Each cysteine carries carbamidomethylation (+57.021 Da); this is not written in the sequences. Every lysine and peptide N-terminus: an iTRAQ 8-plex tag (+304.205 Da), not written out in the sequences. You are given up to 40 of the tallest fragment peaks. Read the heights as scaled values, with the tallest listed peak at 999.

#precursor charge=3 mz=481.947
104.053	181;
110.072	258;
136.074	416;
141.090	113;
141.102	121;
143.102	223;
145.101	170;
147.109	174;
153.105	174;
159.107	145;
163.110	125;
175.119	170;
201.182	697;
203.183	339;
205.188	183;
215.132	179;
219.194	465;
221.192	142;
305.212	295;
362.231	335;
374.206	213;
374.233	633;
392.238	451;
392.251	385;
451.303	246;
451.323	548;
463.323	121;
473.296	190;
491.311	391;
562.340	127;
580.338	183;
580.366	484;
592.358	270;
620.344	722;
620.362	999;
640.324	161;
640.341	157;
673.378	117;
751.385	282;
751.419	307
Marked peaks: [(451.323, "y_1 +K"), (580.366, "y_2 +E"), (392.251, "b_1 +S"), (491.311, "b_2 +V"), (620.362, "b_3 +E"), (751.385, "b_4 +M"), (473.296, "b_2-H2O"), (463.323, "a_2"), (592.358, "a_3"), (104.053, "immonium M")]
Suggested sequence: SVEMLEK
Conf.: 99%
PTMs: only the fixed ones
Molecular formula: C49[13C]14H110N14[15N]2O19S
Monoisotopic mass: 1442.8264 Da
Matched intensity: 32%
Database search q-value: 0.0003
Precursor neutral mass: 1442.819 Da
Order taken from the database: none

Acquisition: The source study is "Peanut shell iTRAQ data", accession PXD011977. In terms of species, the sample is from Arachis hypogaea. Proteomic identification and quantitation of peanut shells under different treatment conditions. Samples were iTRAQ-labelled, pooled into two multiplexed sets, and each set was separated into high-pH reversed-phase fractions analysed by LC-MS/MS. Sample details: run type: fraction series; material: shell; extract: high-pH reversed-phase peptide fraction; itraq channels: mixed treatment conditions. Proteolytic enzyme: trypsin. Instrument | TripleTOF 5600.